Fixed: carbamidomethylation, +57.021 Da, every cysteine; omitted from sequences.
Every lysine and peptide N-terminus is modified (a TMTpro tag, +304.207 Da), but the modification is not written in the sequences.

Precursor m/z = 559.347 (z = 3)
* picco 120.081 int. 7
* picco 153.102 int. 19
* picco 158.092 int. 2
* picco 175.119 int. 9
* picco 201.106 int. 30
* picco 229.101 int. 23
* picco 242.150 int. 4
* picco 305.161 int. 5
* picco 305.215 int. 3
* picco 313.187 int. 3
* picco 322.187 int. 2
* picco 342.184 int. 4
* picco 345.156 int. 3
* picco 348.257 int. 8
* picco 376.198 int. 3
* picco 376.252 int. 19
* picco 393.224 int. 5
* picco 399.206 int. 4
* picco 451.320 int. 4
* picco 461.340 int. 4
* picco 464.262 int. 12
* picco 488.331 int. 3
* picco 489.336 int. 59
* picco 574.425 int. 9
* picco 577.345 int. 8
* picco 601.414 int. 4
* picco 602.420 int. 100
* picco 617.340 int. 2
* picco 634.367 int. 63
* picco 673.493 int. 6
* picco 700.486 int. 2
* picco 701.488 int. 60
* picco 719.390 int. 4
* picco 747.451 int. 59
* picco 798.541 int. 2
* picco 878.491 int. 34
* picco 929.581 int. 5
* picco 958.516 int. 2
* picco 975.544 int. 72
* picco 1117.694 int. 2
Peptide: ALLVPMLGLAAFR
Reliability: 99%
PTMs: only the fixed ones
Molecular formula: C73[13C]7H135N17[15N]2O17S
Monoisotopic mass: 1675.0180 Da
Explained intensity: 94%
Source protein: Coiled-coil domain-containing protein 127 (Ccdc127, Q6PEB9)
Peptide ends: one end was not made by the enzyme
Fragment assignments: {"b3+": 602.420, "y9+": 975.544, "y6+": 634.367, "b4+": 701.488, "y7+": 747.451, "b2+": 489.336, "y8+": 878.491, "internal-PM-CO": 201.106, "internal-PM": 229.101, "b1+": 376.252, "y4+": 464.262, "a3+": 574.425, "y1+": 175.119, "a1+": 348.257, "y5+": 577.345, "imm F": 120.081, "a4+": 673.493, "y3+": 393.224, "y2-NH3+": 305.161, "b6+": 929.581, "internal-PMLG": 399.206, "internal-PML": 342.184, "a2+": 461.340, "internal-GLA": 242.150, "tag ion": 305.215, "internal-GLAA": 313.187, "y3-NH3+": 376.198, "y1-NH3+": 158.092, "y9-NH3+": 958.516, "b5+": 798.541, "y2+": 322.187, "y6-NH3+": 617.340}

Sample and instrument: Sample origin: Rattus norvegicus. Experimental condition: material: hippocampus; time: aged (70 weeks old at start); tmt mix: ethanol gavage and water gavage rats; fraction: 15. Digestion: trypsin. Measurements were performed with Q Exactive HF as the instrument.